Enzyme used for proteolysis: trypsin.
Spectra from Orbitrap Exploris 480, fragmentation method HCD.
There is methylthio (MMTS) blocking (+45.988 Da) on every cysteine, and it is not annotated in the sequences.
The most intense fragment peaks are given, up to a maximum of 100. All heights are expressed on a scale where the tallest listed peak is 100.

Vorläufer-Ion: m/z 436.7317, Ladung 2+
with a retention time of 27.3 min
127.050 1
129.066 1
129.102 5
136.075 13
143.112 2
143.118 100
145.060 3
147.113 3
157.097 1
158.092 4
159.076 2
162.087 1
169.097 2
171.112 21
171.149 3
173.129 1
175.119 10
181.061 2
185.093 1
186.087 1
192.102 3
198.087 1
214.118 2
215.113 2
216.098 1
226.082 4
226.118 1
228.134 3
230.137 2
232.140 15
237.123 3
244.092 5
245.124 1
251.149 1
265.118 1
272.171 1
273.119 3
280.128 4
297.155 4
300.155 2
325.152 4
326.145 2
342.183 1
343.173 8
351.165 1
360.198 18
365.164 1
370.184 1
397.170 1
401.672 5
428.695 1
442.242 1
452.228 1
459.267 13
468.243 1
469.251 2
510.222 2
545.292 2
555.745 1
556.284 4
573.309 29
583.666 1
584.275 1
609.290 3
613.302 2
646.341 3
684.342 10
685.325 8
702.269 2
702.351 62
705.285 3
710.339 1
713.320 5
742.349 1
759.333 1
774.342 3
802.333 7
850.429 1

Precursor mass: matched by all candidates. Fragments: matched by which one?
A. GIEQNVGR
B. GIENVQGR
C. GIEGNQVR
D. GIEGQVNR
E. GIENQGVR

B, namely GIENVQGR.

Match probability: 99%
Annotated peaks: a2 at 143.118 | y1-NH3 at 158.092 | b2 at 171.112 | y1 at 175.119 | QG internal at 186.087 | NV internal at 214.118 | y2-NH3 at 215.113 | EN-CO internal at 216.098 | EN-H2O internal at 226.082 | VQ internal at 228.134 | y4²⁺ at 230.137 | y2 at 232.140 | EN internal at 244.092 | b3 at 300.155 | y3-NH3 at 343.173 | y3 at 360.198 | b4-NH3 at 397.170 | y4-NH3 at 442.242 | y4 at 459.267 | y5-NH3 at 556.284 | y5 at 573.309 | y6-H2O at 684.342 | y6-NH3 at 685.325 | y6 at 702.351